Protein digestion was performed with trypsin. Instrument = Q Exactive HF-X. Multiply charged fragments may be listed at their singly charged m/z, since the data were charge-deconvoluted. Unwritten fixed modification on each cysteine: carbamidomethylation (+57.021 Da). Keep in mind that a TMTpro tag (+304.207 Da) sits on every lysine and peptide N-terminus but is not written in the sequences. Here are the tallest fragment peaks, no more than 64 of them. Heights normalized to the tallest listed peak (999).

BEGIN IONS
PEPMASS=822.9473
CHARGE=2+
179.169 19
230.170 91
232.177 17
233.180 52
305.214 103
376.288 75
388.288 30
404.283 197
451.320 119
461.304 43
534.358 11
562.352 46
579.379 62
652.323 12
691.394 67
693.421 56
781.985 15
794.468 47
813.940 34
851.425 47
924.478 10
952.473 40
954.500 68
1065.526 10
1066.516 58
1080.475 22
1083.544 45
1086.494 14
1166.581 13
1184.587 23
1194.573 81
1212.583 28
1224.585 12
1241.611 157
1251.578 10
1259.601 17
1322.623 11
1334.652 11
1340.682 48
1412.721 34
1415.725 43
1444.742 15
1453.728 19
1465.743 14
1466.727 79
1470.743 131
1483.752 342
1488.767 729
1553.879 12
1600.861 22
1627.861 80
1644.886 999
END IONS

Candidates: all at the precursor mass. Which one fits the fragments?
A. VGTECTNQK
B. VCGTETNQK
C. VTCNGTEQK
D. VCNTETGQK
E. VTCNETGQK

Answer: A

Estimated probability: 0.99
Peak labels: cleaved tag at 305.214; a_1 at 376.288; b_1 at 404.283; y_1 at 451.320; b_2 at 461.304; a_3 at 534.358; b_3 at 562.352; y_2 at 579.379; b_4 at 691.394; y_3 at 693.421; y_4 at 794.468; precursor-H2O(2+) at 813.940; b_5 at 851.425; a_6 at 924.478; b_6 at 952.473; y_5 at 954.500; y_6-H2O at 1065.526; b_7 at 1066.516; y_6 at 1083.544; y_7-H2O at 1166.581; y_7 at 1184.587; b_8 at 1194.573; y_8-NH3 at 1224.585; y_8 at 1241.611; precursor at 1644.886